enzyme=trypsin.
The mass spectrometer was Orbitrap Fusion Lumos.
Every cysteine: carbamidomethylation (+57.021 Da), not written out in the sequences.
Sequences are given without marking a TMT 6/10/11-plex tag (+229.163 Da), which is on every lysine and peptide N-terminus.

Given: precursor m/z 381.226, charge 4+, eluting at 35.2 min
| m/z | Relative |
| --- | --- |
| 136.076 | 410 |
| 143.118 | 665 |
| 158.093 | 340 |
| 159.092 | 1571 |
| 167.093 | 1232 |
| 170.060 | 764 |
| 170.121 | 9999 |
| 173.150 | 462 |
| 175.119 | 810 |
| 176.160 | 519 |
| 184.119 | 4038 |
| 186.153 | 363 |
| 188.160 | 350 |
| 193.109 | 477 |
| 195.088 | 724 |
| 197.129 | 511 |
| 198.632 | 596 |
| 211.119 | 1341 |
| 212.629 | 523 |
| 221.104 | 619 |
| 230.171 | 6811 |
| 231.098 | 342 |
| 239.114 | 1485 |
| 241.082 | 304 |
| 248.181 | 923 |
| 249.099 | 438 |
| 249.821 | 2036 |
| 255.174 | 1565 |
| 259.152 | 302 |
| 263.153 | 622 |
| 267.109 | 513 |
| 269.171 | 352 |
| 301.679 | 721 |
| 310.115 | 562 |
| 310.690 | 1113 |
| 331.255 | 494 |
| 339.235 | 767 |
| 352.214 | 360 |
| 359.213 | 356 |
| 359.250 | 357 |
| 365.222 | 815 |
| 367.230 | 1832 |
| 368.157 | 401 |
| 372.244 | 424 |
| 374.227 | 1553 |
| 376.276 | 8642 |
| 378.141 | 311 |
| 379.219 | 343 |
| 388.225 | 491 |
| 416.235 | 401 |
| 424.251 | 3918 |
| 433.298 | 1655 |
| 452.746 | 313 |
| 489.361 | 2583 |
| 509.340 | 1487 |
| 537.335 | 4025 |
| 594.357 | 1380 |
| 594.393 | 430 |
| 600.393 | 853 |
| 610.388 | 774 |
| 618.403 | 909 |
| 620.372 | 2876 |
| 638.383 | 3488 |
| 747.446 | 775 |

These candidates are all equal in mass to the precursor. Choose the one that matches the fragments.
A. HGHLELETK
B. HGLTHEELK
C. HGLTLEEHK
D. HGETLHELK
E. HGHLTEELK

B

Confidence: confident, 99%
Assigned peaks:
b1(2+)	184.12
int TH-28	211.12
b2(2+)	212.63
int TH-18	221.10
intact tag	230.17
int TH	239.11
int HE-18	249.10
b5(3+)	259.15
int HE	267.11
b3(2+)	269.17
b4-18(2+)	310.69
a1	339.24
y1-17	359.25
y4-18(2+)	365.22
b1	367.23
int THE	368.16
y4(2+)	374.23
y1	376.28
b5-18(2+)	379.22
b5(2+)	388.23
b2	424.25
b6(2+)	452.75
y2	489.36
a3	509.34
b3	537.34
y3-18	600.39
a4	610.39
y3	618.40
b4-18	620.37
b4	638.38
y4	747.45